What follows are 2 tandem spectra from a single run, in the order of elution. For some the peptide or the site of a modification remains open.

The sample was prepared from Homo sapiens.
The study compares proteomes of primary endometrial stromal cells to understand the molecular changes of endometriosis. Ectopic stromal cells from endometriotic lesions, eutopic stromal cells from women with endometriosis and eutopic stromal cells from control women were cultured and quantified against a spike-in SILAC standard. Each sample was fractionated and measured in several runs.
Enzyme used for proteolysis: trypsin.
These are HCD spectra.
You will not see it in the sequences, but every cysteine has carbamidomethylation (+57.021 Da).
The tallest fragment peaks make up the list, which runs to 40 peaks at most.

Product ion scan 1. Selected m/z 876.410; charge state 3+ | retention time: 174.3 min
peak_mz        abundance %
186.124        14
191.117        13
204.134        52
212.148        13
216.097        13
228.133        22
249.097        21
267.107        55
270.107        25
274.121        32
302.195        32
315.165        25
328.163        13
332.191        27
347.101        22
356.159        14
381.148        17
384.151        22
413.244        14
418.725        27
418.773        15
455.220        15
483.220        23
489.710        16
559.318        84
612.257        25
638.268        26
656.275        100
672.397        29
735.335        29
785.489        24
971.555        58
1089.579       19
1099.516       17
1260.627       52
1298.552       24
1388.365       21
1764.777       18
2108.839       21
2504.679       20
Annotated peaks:
656.275 → b5
559.318 → y5
971.555 → y9
267.107 → b2
204.134 → y2
1260.627 → y11
735.335 → b6-H2O
672.397 → y6
332.191 → y3
638.268 → b5-H2O
270.107 → int. PGD
612.257 → int. PGDNVE
315.165 → y3-NH3
785.489 → y7
483.220 → int. PGDNV
384.151 → int. PGDN
347.101 → int. CEG
228.133 → int. IN
249.097 → b2-H2O
381.148 → b3
186.124 → y2-H2O
Suggested sequence: EHNFQPGDNVEVCEGELINLQGK isolated at M+1
Estimated confidence: 80%
Other possibilities: EHNFQPGDN[Deamidated]VEVCEGELINLQGK (prob. 10%)
The 1 Da shift has two readings: isotope or deamidation.

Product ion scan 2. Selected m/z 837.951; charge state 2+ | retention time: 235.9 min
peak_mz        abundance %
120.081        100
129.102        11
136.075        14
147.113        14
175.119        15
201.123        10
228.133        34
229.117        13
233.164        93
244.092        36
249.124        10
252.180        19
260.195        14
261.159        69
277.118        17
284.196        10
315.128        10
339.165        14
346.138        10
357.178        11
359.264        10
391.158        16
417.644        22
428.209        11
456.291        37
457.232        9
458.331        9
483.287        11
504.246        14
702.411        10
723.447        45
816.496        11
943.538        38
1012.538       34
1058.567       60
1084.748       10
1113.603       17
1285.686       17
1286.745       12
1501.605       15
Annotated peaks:
120.081 → immonium F
233.164 → a2
261.159 → b2
1058.567 → y10
943.538 → y9
244.092 → int. Q[Deamidated]N
228.133 → int. NL
1285.686 → y12
277.118 → int. FQ[Deamidated]
391.158 → int. FQ[Deamidated]N
504.246 → b4
147.113 → y1
260.195 → y2
229.117 → int. LD
357.178 → int. Q[Deamidated]NL
129.102 → y1-H2O
359.264 → y3
201.123 → int. LD-CO
249.124 → int. FQ[Deamidated]-CO
702.411 → y6
458.331 → y4
Suggested sequence: IFQ[Deamidated]NLDGALDEVVLK
Estimated confidence: 90%
Other possibilities: IFQN[Deamidated]LDGALDEVVLK (prob. 5%)
The fragments leave the site open.